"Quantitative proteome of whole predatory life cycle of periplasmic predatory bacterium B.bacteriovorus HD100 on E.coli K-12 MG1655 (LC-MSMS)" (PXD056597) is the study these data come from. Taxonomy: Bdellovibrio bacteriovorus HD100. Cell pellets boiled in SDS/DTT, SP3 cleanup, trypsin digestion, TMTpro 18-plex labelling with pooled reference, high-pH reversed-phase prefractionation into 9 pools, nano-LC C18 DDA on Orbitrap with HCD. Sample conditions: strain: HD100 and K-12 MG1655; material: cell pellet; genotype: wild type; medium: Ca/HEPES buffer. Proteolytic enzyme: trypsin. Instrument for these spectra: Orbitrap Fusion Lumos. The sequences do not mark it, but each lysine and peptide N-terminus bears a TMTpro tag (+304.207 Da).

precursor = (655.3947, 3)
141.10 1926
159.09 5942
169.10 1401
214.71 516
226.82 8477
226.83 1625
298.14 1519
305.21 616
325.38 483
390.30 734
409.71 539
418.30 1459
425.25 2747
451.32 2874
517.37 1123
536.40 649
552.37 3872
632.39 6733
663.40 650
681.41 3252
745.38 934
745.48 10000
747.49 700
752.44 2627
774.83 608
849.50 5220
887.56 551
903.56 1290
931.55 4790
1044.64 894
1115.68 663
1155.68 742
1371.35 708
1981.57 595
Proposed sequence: IVDIWLAPAETK
Match probability: 99%
Modified residues: only the fixed ones
Molecular formula: C80[13C]14H152N16[15N]4O24
Calculated mass: 1963.1639 Da
Precursor mass error: -0.9 ppm
Bonds covered: 11 of 11
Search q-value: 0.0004
Protein: Hemolysin-type calcium binding protein / bacteriocin (frpC, Q6ML14)
Protein's organism: Bdellovibrio bacteriovorus
Measured neutral mass: 1963.162 Da
Identified fragments: 141.10: int(AP-CO), 159.09: imm(W), 169.10: int(AP), 298.14: int(PAE), 305.21: tag ion, 390.30: a1, 418.30: b1, 425.25: y5 2+, 451.32: y1, 517.37: b2, 552.37: y2, 632.39: b3, 663.40: y3-H2O, 681.41: y3, 745.48: b4, 752.44: y4, 849.50: y5, 903.56: a5, 931.55: b5, 1044.64: b6, 1115.68: b7